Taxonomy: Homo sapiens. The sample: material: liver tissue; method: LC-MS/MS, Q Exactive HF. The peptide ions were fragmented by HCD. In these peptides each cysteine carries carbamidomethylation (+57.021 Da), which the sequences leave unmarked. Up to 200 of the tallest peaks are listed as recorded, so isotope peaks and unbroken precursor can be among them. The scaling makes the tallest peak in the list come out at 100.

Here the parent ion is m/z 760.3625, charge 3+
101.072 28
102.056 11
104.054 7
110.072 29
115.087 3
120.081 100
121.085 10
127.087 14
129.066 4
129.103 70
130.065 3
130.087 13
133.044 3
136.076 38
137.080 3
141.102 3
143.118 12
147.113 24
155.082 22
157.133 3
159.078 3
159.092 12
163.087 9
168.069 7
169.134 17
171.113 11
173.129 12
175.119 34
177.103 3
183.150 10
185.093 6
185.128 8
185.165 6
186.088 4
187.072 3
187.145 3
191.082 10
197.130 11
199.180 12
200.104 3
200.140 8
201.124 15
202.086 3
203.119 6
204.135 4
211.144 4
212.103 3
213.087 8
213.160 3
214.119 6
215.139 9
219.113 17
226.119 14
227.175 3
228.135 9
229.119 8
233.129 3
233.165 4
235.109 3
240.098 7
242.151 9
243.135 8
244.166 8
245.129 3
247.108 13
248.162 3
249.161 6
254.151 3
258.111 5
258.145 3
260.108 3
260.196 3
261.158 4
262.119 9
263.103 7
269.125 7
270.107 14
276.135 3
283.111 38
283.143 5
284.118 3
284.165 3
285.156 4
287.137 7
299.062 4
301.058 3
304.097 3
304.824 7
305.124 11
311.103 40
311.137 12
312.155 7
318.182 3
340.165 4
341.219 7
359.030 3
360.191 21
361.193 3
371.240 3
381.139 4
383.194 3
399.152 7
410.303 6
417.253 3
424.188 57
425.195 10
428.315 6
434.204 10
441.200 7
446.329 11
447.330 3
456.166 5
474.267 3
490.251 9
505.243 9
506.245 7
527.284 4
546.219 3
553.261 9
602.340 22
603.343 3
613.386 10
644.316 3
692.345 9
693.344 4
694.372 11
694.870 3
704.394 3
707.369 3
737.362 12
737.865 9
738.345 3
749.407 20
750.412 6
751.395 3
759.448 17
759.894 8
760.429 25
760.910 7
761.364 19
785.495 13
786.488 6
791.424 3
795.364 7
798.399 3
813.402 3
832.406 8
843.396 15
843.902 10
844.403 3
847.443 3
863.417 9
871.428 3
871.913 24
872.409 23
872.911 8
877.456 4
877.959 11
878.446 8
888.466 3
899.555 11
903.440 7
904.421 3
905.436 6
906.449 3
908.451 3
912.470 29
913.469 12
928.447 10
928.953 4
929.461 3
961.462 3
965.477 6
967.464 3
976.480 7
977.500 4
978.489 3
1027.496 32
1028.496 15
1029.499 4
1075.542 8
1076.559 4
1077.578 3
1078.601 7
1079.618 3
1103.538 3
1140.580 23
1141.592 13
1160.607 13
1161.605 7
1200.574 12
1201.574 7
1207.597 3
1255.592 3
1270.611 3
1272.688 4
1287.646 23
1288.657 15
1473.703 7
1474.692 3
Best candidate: M[Oxidation]YLIGPDGEFLDYFGQNKR
How sure: 99%
Modifications: oxidation on M1; Explained intensity: 43%; Species: Homo sapiens; Measured neutral mass: 2278.066 Da; Order taken from the database: M1-Y2, P6-D7, G8-E9, G15-Q16, N17-K18
Peak annotations: 101.07 -> imm. Q, 102.06 -> imm. E, 104.05 -> imm. M, 120.08 -> imm. F, 121.09 -> imm. F isotope, 136.08 -> imm. Y, 137.08 -> imm. Y isotope, 175.12 -> y1+, 247.11 -> b2-CH4SO+, 270.11 -> int. GPD, 283.11 -> a2+, 284.12 -> a2+ isotope, 311.10 -> b2+, 360.19 -> b3-CH4SO+, 361.19 -> b3-CH4SO+ isotope, 383.19 -> int. IGPD, 399.15 -> int. PDGE, 417.25 -> y3+, 424.19 -> b3+, 425.20 -> b3+ isotope, 505.24 -> y8-H2O++, 546.22 -> int. PDGEF, 602.34 -> y5+, 603.34 -> y5+ isotope, 644.32 -> y10++, 737.36 -> y12++, 737.87 -> y12++ isotope, 749.41 -> y6+, 750.41 -> y6+ isotope, 843.40 -> y14++, 843.90 -> y14++ isotope, 844.40 -> y14++ 2nd isotope, 871.91 -> y15++, 872.41 -> y15++ isotope, 872.91 -> y15++ 2nd isotope, 912.47 -> y7+, 913.47 -> y7+ isotope, 928.45 -> y16++, 928.95 -> y16++ isotope, 929.46 -> y16++ 2nd isotope, 976.48 -> y17-NH3++, 1027.50 -> y8+, 1028.50 -> y8+ isotope, 1029.50 -> y8+ 2nd isotope, 1140.58 -> y9+, 1141.59 -> y9+ isotope, 1270.61 -> y10-NH3+, 1287.65 -> y10+, 1288.66 -> y10+ isotope, 1473.70 -> y12+